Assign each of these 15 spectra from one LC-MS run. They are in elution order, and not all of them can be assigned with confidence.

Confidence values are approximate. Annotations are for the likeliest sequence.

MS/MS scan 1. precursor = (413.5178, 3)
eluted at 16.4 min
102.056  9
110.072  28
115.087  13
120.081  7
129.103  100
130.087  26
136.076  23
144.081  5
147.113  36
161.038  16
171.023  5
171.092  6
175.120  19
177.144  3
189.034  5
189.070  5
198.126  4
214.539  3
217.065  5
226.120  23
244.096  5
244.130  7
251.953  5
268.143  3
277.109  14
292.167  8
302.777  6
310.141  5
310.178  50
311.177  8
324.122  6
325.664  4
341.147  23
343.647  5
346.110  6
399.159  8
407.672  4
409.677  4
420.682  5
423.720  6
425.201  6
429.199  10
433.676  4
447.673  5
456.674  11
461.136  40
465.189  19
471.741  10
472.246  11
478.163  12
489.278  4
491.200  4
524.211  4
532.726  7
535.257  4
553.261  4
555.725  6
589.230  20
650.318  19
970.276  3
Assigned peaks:
y1 +K	147.113
y2 +Y	310.178
y3 +D	425.201
y4 +Q	553.261
y5 +P	650.318
y5++	325.664
b2 +M[+15.9949]S[-18.0106]	217.065
b3 +E	346.110
b4 +D	461.136
b5 +K	589.230
b6++ +P	343.647
b7++ +Q	407.672
b8++ +D	465.189
y1-H2O	129.103
y1-NH3	130.087
y2-H2O	292.167
y4-H2O	535.257
b7-NH3++	399.159
b8-NH3++	456.674
a2	189.070
internal PQ-CO	198.126
internal PQ	226.120
internal QD	244.096
internal DK	244.130
internal PQD	341.147
imm. E	102.056
imm. Y	136.076
Candidate peptides:
1. M[+15.9949]S[-18.0106]EDKPQDYK [0.45]
2. M[+15.9949]SED[-18.0106]KPQDYK [0.30]
3. M[+15.9949]SE[-18.0106]DKPQDYK [0.15]
Positional isomers that this scan does not fully resolve.

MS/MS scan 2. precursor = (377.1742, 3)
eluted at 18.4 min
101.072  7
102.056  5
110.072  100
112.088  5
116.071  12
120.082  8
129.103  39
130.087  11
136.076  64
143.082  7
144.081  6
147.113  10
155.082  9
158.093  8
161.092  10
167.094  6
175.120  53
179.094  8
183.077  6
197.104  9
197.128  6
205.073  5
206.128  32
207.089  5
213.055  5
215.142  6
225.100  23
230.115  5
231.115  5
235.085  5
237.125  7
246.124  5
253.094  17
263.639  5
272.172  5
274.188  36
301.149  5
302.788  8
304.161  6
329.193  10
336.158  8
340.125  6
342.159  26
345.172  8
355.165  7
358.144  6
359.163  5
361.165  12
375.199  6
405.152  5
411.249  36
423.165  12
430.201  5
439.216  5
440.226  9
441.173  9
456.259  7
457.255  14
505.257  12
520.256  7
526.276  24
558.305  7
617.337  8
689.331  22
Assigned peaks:
y1 +R	175.120
y2 +V	274.188
y3 +H	411.249
y3++	206.128
y4 +D	526.276
y4++	263.639
y5 +Y	689.331
y5++	345.172
y7++ +ST	439.216
b2 +[+27.9949]-SH	253.094
b3 +S	340.125
b4 +T	441.173
y1-NH3	158.093
y7-H2O++	430.201
b2-H2O	235.085
b4-H2O	423.165
a2	225.100
imm. H	110.072
imm. R-NH3	112.088
imm. Y	136.076
Candidate peptides:
1. [+27.9949]-SHSTYDHVR [0.90]
Modifications: formylation on the N-terminus | Elemental formula: C47H68N16O17 | Calculated monoisotopic mass: 1128.4948 Da

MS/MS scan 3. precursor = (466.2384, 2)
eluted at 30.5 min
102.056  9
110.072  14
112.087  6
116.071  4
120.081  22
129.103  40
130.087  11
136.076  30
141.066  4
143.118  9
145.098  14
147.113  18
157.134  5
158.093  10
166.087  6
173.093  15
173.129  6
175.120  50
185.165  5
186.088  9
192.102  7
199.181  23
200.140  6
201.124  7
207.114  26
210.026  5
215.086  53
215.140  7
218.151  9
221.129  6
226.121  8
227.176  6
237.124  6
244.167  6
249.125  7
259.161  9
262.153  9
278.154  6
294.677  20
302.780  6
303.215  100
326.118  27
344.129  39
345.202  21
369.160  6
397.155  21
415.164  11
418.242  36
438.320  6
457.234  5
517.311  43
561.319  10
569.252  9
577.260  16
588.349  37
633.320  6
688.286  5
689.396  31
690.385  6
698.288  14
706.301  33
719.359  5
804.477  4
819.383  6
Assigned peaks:
y1 +R	175.120
y2 +K	303.215
y3 +D	418.242
y4 +V	517.311
y4++	259.161
y5 +A	588.349
y5++	294.677
y6 +T	689.396
y6++	345.202
b3 +C[+39.9949]VT	344.129
b4 +A	415.164
y1-NH3	158.093
b3-H2O	326.118
b4-H2O	397.155
a2	215.086
p-H2O++	457.234
internal TA-CO	145.098
internal TA	173.093
internal VT-CO	173.129
internal VT	201.124
imm. R-NH3	112.087
Candidate peptides:
1. C[+39.9949]VTAVDKR [0.75]

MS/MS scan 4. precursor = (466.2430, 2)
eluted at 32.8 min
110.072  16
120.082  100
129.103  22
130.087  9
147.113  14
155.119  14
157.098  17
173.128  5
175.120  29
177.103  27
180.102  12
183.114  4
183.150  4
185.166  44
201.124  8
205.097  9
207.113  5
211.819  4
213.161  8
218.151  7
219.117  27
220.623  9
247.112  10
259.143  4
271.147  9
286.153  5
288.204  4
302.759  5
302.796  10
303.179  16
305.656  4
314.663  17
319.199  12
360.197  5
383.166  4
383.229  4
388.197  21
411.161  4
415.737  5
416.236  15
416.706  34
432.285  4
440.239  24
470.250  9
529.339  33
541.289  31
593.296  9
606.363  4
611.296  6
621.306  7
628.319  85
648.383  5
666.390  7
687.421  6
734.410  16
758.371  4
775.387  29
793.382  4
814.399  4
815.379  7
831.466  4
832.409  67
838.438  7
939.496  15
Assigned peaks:
y1 +R	175.120
y2 +Q	303.179
y3 +H	440.239
y4 +T	541.289
y4++	271.147
y5 +S	628.319
y5++	314.663
y6 +F	775.387
y6++	388.197
y7 +G	832.409
y7++	416.706
b2 +VG	157.098
y5-H2O++	305.656
y7-H2O	814.399
y7-NH3	815.379
b3-H2O	286.153
b6-H2O	611.296
a2	129.103
internal GF-CO	177.103
internal GF	205.097
imm. H	110.072
imm. F	120.082
Candidate peptides:
1. VGFSTHQR [0.99]
Modifications: none | Elemental formula: C40H62N14O12 | Calculated monoisotopic mass: 930.4672 Da | Cleavage: one end was not made by the enzyme

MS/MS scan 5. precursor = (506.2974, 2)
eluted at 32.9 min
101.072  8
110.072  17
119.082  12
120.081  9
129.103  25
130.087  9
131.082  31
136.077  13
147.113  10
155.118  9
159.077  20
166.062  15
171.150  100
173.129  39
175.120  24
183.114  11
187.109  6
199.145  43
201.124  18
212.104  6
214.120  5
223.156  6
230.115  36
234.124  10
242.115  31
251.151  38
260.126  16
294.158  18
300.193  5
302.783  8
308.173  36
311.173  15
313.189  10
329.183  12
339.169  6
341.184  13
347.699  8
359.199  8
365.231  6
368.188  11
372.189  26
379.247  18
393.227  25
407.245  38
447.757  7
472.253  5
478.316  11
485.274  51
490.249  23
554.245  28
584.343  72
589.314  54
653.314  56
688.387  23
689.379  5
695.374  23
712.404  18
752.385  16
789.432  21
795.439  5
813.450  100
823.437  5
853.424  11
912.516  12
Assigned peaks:
y1 +K	147.113
y4 +N[-17.0265]GA	372.189
y5 +I	485.274
y6 +V	584.343
y7 +Q	712.404
y8 +T	813.450
y9 +V	912.516
b2 +VV	199.145
b3 +T	300.193
y1-H2O	129.103
y1-NH3	130.087
y2-NH3	201.124
y7-NH3	695.374
y8-H2O	795.439
y9-H2O++	447.757
a2	171.150
internal VTQ-H2O	311.173
internal VTQ	329.183
internal IN[-17.0265]GA	339.169
imm. Q	101.072
Candidate peptides:
1. VVTQVIN[-17.0265]GAK [0.55]

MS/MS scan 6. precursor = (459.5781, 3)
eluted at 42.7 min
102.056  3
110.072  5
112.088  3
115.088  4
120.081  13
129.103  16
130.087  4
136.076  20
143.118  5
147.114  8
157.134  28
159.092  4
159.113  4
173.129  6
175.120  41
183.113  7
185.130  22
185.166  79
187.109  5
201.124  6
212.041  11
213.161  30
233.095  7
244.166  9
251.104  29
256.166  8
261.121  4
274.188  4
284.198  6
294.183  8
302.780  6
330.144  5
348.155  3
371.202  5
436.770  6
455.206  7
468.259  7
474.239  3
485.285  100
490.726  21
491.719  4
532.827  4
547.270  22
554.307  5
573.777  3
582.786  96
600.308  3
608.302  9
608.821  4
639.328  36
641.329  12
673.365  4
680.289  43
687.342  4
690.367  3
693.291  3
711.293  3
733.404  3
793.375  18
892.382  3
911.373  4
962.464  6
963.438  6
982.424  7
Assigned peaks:
y1 +R	175.120
y2 +V	274.188
y4 +PN	485.285
y5 +D	600.308
y6 +S	687.342
y8++ +AE[+21.9819]	455.206
y9++ +A	490.726
y10++ +L	547.270
y11++ +A	582.786
y12++ +L	639.328
b2 +VL	213.161
b3 +A	284.198
y3-NH3	371.202
y4-NH3	468.259
y8-NH3	892.382
y11-H2O++	573.777
a2	185.166
internal LA-CO	157.134
internal LA	185.130
internal ALA	256.166
imm. R-NH3	112.088
Candidate peptides:
1. VLALAAESDPNVR, carrying a sodium ion in place of a proton (+21.982 Da) at an undetermined site [0.90]

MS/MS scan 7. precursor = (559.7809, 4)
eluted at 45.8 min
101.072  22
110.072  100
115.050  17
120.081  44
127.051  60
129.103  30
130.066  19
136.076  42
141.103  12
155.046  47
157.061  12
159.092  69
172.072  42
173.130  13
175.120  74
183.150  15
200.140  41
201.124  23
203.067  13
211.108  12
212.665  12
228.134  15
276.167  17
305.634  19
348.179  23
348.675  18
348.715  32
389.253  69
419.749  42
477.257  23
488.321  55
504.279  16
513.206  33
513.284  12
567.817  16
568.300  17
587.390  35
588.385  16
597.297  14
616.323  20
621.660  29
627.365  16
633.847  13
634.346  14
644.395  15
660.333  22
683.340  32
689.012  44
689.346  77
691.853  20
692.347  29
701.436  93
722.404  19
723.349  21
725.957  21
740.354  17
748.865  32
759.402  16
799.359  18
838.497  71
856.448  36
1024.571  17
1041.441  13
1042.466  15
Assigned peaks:
y1 +R	175.120
y2 +T	276.167
y3 +I	389.253
y4 +V	488.321
y5 +V	587.390
y6 +N	701.436
y7 +H	838.497
y7++	419.749
y8 +W	1024.571
y10++ +NQ	633.847
y12++ +N[+0.9840]D	748.865
y15+++ +RPL	621.660
y17+++ +SD	689.012
b2 +GN	172.072
y8-NH3++	504.279
y9-H2O++	567.817
y9-NH3++	568.300
y12-NH3++	740.354
b2-NH3	155.046
b5-NH3	513.206
b6-NH3++	305.634
b7-NH3	723.349
internal SD	203.067
imm. Q	101.072
imm. H	110.072
imm. W	159.092
y10++ isotope	634.346
y17+++ isotope	689.346
Candidate peptides:
1. GNSDRPLN[+0.9840]DNQWHNVVITR [0.45]
2. GNSDRPLNDN[+0.9840]QWHNVVITR [0.30]
3. GNSDRPLNDNQ[+0.9840]WHNVVITR [0.15]
Positional isomers that this scan does not fully resolve.

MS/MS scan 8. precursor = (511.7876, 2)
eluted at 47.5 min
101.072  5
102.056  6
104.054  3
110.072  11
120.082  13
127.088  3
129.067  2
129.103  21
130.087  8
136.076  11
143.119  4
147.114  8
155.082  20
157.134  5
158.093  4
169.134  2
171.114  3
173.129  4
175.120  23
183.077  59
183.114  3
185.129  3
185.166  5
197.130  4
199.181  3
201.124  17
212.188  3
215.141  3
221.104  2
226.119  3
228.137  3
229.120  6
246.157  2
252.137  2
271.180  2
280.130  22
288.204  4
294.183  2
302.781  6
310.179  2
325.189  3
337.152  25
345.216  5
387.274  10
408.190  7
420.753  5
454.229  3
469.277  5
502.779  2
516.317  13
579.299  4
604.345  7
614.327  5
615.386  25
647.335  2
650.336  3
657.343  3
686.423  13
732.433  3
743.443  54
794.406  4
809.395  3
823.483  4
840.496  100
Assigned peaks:
y1 +R	175.120
y2 +I	288.204
y3 +V	387.274
y4 +E	516.317
y5 +V	615.386
y6 +A	686.423
y7 +G	743.443
y8 +P	840.496
y8++	420.753
y9++ +P	469.277
b2 +[+27.9949]-GP	183.077
b3 +P	280.130
b4 +G	337.152
b5 +A	408.190
y1-NH3	158.093
y2-NH3	271.180
a2	155.082
a3	252.137
p-H2O++	502.779
internal GA-CO	101.072
internal GA	129.067
internal AV-CO	143.119
internal AV	171.114
internal VE-CO	201.124
internal PGA	226.119
internal GAV	228.137
internal VE	229.120
internal PGAV	325.189
internal PGAVE	454.229
imm. E	102.056
Candidate peptides:
1. [+27.9949]-GPPGAVEVIR [0.85]
Modifications: formylation on the N-terminus | Elemental formula: C45H75N13O14 | Calculated monoisotopic mass: 1021.5556 Da

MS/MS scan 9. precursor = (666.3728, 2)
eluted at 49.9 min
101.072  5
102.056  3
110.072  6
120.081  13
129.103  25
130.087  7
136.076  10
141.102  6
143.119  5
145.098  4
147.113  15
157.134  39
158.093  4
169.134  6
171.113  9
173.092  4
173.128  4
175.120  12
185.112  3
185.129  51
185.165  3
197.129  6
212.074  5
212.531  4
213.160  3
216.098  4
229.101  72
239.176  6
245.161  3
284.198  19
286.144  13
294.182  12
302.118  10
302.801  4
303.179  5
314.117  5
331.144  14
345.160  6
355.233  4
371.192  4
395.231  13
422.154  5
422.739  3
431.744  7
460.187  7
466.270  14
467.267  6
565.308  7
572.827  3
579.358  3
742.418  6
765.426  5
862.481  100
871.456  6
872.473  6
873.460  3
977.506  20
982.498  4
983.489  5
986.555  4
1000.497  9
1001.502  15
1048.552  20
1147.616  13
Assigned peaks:
y1 +R	175.120
y4 +FK[+27.9949]S	565.308
y6 +VT	765.426
y7 +P	862.481
y7++	431.744
y8 +D	977.506
y9 +A	1048.552
y10 +V	1147.616
b2 +AI	185.129
b3 +V	284.198
b4 +A	355.233
y1-NH3	158.093
y7-H2O++	422.739
a2	157.134
internal VA-CO	143.119
internal PV-CO	169.134
internal VA	171.113
internal IV-CO	185.165
internal PV	197.129
internal IV	213.160
imm. F	120.081
Candidate peptides:
1. AIVADPVTFK[+27.9949]SR [0.85]
2. AIVADPVTFKS[+27.9949]R [0.05]
Positional isomers that this scan does not fully resolve.
Modifications: formylation on K10 | Elemental formula: C60H98N16O18 | Calculated monoisotopic mass: 1330.7245 Da

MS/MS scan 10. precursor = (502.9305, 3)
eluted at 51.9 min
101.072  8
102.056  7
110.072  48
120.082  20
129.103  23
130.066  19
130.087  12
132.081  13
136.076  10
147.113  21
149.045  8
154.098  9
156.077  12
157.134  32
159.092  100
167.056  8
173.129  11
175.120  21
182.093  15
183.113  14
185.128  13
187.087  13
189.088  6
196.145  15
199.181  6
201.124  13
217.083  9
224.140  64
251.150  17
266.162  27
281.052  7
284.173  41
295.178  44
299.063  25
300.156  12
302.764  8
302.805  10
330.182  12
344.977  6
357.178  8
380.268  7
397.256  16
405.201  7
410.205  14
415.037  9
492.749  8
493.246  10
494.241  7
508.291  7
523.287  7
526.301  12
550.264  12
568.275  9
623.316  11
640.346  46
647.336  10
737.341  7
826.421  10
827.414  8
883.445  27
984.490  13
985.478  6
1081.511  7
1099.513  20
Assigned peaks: none made
Candidate peptides: no peptide assigned

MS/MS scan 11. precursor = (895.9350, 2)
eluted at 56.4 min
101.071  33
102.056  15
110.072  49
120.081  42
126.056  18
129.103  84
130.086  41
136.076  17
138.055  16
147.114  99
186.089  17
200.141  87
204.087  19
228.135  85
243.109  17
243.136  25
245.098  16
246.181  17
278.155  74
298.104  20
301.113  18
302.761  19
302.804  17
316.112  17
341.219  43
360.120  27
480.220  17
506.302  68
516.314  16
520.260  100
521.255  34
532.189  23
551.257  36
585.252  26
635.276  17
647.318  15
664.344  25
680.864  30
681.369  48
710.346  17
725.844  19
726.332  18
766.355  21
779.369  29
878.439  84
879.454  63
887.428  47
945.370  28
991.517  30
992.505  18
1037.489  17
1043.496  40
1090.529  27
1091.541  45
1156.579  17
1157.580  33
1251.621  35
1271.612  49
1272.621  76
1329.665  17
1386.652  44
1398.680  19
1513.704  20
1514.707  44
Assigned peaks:
y1 +K	147.114
y2 +M	278.155
y5 +GGQ	520.260
y6 +D	635.276
y12++	680.864
b3 +[+27.9949]-ESA	316.112
b5 +DT	532.189
b9	1043.496
b10 +L	1156.579
b11 +D	1271.612
b14 +GGQ	1513.704
y1-H2O	129.103
y1-NH3	130.086
b3-H2O	298.104
p-NH3++	887.428
internal GGQ	243.109
imm. Q	101.071
imm. E	102.056
y12++ isotope	681.369
b11 isotope	1272.621
Candidate peptides:
1. [+27.9949]-ESADTLRLELDGGQMK [0.75]
2. ES[+27.9949]ADTLRLELDGGQMK [0.05]
Positional isomers that this scan does not fully resolve.

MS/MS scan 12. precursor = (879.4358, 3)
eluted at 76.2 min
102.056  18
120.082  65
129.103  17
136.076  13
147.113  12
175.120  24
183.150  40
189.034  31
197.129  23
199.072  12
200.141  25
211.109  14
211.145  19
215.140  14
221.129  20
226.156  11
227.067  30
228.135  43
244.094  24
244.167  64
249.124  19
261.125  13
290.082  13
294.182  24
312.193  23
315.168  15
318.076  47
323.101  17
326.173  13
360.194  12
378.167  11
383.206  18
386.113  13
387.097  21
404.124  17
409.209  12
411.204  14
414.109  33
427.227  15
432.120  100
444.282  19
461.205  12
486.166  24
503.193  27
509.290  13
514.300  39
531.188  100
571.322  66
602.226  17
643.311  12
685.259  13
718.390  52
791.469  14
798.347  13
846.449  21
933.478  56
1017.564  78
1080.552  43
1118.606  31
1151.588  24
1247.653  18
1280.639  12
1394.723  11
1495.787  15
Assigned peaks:
y1 +K	147.113
y2 +P	244.167
y4 +SL	444.282
y7 +SFI	791.469
y9 +PE	1017.564
y9++	509.290
y10 +T	1118.606
y11 +E	1247.653
y12 +F	1394.723
b1 +[+27.9949]-C[+57.0215]	189.034
b2 +E	318.076
b3 +N	432.120
b4 +V	531.188
b5 +A	602.226
y1-H2O	129.103
y2-H2O	226.156
b3-H2O	414.109
b6-H2O	685.259
b7-H2O	798.347
a2	290.082
a3	404.124
a4	503.193
internal PI-CO	183.150
internal TL-H2O	197.129
internal PI	211.145
internal TL	215.140
internal TF-CO	221.129
internal EN	244.094
internal TF	249.124
internal PIT-H2O	294.182
internal PIT	312.193
internal LDP	326.173
internal TFE	378.167
internal PESF	461.205
imm. E	102.056
imm. F	120.082
Candidate peptides:
1. [+27.9949]-C[+57.0215]ENVATLDPITFETPESFISLPK [0.90]
Modifications: formylation on the N-terminus and carbamidomethylation on C1 | Elemental formula: C118H182N26O40S | Calculated monoisotopic mass: 2635.2727 Da

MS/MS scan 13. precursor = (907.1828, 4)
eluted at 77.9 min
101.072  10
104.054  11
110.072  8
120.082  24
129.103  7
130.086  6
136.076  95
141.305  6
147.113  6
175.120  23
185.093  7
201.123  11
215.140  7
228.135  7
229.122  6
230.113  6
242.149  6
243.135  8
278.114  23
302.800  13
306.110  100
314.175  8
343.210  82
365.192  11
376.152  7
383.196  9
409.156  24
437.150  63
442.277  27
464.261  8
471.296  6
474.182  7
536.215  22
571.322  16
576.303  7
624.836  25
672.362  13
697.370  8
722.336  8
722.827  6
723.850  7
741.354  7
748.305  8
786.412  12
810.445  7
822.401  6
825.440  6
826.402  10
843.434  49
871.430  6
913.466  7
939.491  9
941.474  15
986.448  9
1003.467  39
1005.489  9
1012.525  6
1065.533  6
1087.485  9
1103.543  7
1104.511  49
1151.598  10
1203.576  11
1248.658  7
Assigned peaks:
y1 +R	175.120
y3 +PA	343.210
y4 +V	442.277
y5 +E	571.322
y6 +T	672.362
y7 +N	786.412
y8 +G	843.434
y9 +C[+57.0215]	1003.467
y10 +T	1104.511
y11 +V	1203.576
b2 +[+27.9949]-NY	306.110
b3 +M	437.150
b4 +V	536.215
y8-NH3	826.402
y9-NH3	986.448
y10-NH3	1087.485
b6-NH3	748.305
a2	278.114
a3	409.156
internal VT	201.123
internal LE-CO	215.140
internal VQ	228.135
internal QT	230.113
internal LE	243.135
internal QTED	474.182
imm. Q	101.072
imm. M	104.054
imm. H	110.072
imm. F	120.082
imm. Y	136.076
Candidate peptides:
1. [+27.9949]-NYMVQTEDQYIFIHDALLEAVTC[+57.0215]GNTEVPAR [0.40]

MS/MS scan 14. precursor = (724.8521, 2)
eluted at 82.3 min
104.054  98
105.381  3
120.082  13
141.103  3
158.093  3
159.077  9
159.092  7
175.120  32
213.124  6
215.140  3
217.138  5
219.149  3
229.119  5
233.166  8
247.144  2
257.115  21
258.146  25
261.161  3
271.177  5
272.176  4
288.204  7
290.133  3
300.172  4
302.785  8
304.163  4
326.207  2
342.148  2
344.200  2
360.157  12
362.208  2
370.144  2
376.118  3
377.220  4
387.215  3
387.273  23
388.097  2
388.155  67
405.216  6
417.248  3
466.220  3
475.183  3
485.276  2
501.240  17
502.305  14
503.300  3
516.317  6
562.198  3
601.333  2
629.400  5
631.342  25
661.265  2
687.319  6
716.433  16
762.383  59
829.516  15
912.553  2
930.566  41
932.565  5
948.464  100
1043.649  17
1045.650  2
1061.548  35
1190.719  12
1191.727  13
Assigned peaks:
y1 +R	175.120
y2 +I	288.204
y3 +V	387.273
y4 +D	502.305
y5 +E	631.342
y6 +M	762.383
y7 +W	948.464
y8 +L	1061.548
b2 +[+27.9949]-DL	257.115
b3 +M	388.155
b4 +L	501.240
b5 +W	687.319
y1-NH3	158.093
y2-NH3	271.177
y4-NH3	485.276
y7-NH3++	466.220
b3-H2O	370.144
a2	229.119
a3	360.157
internal LW-CO	272.176
internal LW	300.172
internal MED	376.118
internal WMED	562.198
imm. M	104.054
imm. W	159.092
Candidate peptides:
1. [+27.9949]-DLMLWMEDVIR [0.85]
Modifications: formylation on the N-terminus | Elemental formula: C64H101N15O19S2 | Calculated monoisotopic mass: 1447.6840 Da

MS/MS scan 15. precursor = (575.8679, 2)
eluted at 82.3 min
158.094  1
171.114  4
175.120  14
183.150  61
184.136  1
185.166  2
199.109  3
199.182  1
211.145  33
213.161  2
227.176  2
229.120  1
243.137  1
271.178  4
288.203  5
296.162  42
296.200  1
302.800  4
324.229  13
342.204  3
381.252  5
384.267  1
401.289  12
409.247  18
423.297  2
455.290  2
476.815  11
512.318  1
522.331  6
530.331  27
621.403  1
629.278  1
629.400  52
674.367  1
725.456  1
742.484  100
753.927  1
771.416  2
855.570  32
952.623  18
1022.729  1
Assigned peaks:
y1 +R	175.120
y2 +L	288.203
y3 +L	401.289
y4 +E	530.331
y5 +V	629.400
y6 +L	742.484
y7 +I	855.570
y8 +P	952.623
y8++	476.815
b2 +[+27.9949]-GL	199.109
b3 +P	296.162
b4 +I	409.247
b5 +L	522.331
b6 +V	621.403
y1-NH3	158.094
y2-NH3	271.178
y3-NH3	384.267
y4-H2O	512.318
y6-NH3	725.456
a2	171.114
a4	381.252
internal LP-CO	183.150
internal LV-CO	185.166
internal IL-CO	199.182
internal LP	211.145
internal LV	213.161
internal IL	227.176
internal VE	229.120
internal EL	243.137
internal LPI	324.229
internal LVE	342.204
internal PILV	423.297
internal ILVE	455.290
Candidate peptides:
1. [+27.9949]-GLPILVELLR [0.90]
Modifications: formylation on the N-terminus | Elemental formula: C54H95N13O14 | Calculated monoisotopic mass: 1149.7121 Da

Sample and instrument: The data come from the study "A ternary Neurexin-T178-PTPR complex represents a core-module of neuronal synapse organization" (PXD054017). The study covers Mus musculus and Rattus norvegicus. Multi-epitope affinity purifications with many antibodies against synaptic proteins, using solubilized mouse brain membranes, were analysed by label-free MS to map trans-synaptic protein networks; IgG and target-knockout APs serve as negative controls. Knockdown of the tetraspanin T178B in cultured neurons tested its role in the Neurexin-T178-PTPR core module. The protease here was trypsin. The experiment used HCD for fragmentation.